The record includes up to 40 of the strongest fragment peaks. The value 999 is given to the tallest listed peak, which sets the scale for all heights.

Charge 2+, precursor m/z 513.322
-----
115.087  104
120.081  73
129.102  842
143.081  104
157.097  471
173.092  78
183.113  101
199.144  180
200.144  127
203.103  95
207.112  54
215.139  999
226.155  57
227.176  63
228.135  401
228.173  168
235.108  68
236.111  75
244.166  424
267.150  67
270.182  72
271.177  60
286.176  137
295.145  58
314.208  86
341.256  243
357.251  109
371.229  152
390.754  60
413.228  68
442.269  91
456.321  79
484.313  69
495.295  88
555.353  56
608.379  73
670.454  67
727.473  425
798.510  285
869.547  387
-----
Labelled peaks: 215.139: internal TI, 129.102: a2, 157.097: b2, 727.473: y7, 244.166: y2, 228.135: b3, 869.547: y9, 798.510: y8, 371.229: internal GTIV, 357.251: y3, 115.087: internal AA-CO, 143.081: internal AA, 314.208: internal TIV, 456.321: y4, 670.454: y6, 390.754: y8-H2O^2+, 226.155: y2-H2O
Call: GVAAGTIVIPK (prob. 99%)
Mods: none
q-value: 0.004
Stretches of unproven order: G1-V2, T6-I7, P10-K11

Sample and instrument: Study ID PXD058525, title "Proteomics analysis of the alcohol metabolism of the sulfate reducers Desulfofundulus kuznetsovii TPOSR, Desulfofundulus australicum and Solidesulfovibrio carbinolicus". Recorded for this sample: organism: Desulfofundulus kuznetsovii; strain: TPOSR; material: cells; genotype: wild type; treatment: electron donor: lactate (control); dose: 20 mM; time: mid-exponential phase; setting: 55 °C. Digestion protease: trypsin. Peptides were fragmented with HCD and the spectra were recorded on Orbitrap Exploris 480.